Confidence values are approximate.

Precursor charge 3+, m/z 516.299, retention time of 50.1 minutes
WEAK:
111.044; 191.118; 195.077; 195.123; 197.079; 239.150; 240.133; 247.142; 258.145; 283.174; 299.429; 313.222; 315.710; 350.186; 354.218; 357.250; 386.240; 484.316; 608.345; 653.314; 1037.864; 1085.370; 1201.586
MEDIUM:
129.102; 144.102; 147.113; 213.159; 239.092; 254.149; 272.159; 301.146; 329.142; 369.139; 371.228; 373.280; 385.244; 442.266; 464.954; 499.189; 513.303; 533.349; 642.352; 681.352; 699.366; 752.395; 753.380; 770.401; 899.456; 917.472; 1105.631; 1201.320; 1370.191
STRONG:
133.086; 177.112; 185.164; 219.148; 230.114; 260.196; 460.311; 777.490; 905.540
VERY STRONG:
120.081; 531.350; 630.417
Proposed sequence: VLTQAEGAFVASLIK (very high)
Modified residues: none | Formula: C71H119N17O21 | Matched intensity: 78% | Neutral mass: 1545.875 Da
Annotation: immonium F 120.081, y1-H2O 129.102, y1 147.113, a2 185.164, b2 213.159, internal-FV-CO 219.148, internal-TQ 230.114, internal-VAS-H2O 240.133, internal-FV 247.142, internal-ASL-H2O 254.149, internal-VAS 258.145, y2 260.196, internal-ASL 272.159, y6(2+) 315.710, internal-VASL 371.228, y3 373.280, internal-ASLI 385.244, b4 442.266, y4 460.311, b5 513.303, y5 531.350, y12-H2O(2+) 608.345, y6 630.417, b6 642.352, b7-H2O 681.352, b7 699.366, b8-H2O 752.395, b8-NH3 753.380, b8 770.401, y7 777.490, b9-H2O 899.456, y9 905.540, b9 917.472, y11 1105.631

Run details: The sample was sourced from Homo sapiens. Fragment ions were generated by HCD.